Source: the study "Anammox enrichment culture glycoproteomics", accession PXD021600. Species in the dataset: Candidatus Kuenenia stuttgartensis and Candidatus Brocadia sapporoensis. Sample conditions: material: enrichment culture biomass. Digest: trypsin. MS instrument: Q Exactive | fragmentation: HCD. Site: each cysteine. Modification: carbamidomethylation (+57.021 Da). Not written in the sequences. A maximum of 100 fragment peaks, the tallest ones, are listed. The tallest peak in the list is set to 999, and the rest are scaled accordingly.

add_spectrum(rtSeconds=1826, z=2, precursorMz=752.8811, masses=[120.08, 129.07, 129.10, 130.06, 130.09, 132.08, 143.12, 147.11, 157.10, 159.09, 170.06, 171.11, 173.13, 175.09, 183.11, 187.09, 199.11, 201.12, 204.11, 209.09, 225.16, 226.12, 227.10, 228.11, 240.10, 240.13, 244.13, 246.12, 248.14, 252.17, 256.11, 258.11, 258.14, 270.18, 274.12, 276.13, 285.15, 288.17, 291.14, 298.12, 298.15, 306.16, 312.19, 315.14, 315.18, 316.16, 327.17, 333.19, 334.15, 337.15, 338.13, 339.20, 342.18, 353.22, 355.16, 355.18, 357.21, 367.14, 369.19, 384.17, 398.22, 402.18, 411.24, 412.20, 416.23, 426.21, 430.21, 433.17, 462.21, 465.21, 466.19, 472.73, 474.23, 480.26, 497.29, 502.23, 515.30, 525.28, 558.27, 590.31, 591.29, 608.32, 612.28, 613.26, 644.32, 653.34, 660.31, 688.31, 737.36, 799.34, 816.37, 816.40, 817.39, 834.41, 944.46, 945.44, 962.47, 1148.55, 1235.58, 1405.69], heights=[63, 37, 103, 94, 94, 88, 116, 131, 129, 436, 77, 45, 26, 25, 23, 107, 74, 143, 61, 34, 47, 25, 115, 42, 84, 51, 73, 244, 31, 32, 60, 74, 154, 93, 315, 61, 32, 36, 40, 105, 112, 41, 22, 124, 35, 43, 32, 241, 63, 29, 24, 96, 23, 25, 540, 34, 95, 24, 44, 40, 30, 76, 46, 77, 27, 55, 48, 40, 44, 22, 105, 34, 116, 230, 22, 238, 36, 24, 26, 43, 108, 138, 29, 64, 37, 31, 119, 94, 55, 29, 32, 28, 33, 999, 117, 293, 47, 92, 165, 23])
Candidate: VGISWQPEQFWK
P(correct): 0.99
Next best: -
Modifications: none; Error: -2.3 ppm; Matched intensity: 77%; Neutral mass: 1503.748 Da; Order taken from the database: none
Fragment ions: 147.11 is y1+, 333.19 is y2+, 480.26 is y3+, 608.32 is y4+, 737.36 is y5+, 834.41 is y6+, 962.47 is y7+, 1148.55 is y8+, 1235.58 is y9+, 1405.69 is y11+, 157.10 is b2+, 270.18 is b3+, 357.21 is b4+, 130.09 is y1-NH3+, 315.18 is y2-H2O+, 316.16 is y2-NH3+, 590.31 is y4-H2O+, 591.29 is y4-NH3+, 816.40 is y6-H2O+, 817.39 is y6-NH3+, 944.46 is y7-H2O+, 945.44 is y7-NH3+, 472.73 is y7-H2O++, 252.17 is b3-H2O+, 339.20 is b4-H2O+, 525.28 is b5-H2O+, 653.34 is b6-H2O+, 129.10 is a2+, 143.12 is internal-GI-CO, 171.11 is internal-GI, 173.13 is internal-IS-CO, 183.11 is internal-IS-H2O, 199.11 is internal-PE-CO, 201.12 is internal-IS, 209.09 is internal-PE-H2O, 226.12 is internal-QP, 227.10 is internal-PE, 240.10 is internal-EQ-H2O, 240.13 is internal-GIS-H2O, 246.12 is internal-SW-CO, 248.14 is internal-QF-CO, 256.11 is internal-SW-H2O, 258.11 is internal-EQ, 258.14 is internal-GIS, 274.12 is internal-SW, 276.13 is internal-QF, 306.16 is internal-FW-CO, 315.14 is internal-WQ, 334.15 is internal-FW, 337.15 is internal-QPE-H2O, 355.16 is internal-QPE, 384.17 is internal-SWQ-H2O, 402.18 is internal-SWQ, 412.20 is internal-WQP, 462.21 is internal-QFW, 502.23 is internal-PEQF, 688.31 is internal-PEQFW, 120.08 is immonium F, 159.09 is immonium W